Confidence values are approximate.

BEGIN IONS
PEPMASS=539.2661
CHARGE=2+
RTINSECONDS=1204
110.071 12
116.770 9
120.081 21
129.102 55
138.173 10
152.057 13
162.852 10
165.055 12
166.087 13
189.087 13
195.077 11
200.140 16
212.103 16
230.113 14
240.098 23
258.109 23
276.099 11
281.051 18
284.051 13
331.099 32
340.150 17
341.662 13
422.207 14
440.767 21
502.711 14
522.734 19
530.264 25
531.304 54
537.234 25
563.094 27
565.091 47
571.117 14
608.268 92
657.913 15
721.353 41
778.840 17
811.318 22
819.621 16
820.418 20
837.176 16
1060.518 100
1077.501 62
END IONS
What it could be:
1. QEVIADKQM[+15.9949] [0.99]
Calculated monoisotopic mass: 1076.5172 Da
Share of listed intensity explained: 30%
Backbone bonds with an ion: 5 of 8
Precursor neutral mass: 1076.518 Da
Explained peaks:
422.207  y3
537.234  y4
608.268  y5
721.353  y6
820.418  y7
258.109  b2
276.099  y2-H2O
240.098  b2-H2O
340.150  b3-NH3
230.113  a2
530.264  precursor-H2O^2

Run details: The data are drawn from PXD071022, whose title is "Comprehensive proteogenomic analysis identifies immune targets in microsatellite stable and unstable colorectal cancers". The sample under study is from Homo sapiens. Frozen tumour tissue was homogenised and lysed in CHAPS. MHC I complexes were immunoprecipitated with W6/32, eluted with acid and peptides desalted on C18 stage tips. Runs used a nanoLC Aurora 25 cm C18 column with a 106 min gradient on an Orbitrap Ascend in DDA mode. Recorded for this sample: material: primary tumor tissue (sigmoid colon); clinical group: colon adenocarcinoma; extract: HLA class I peptides (W6/32 immunoprecipitation). The peptides were not produced by a protease digestion step. The instrument used was Orbitrap Ascend.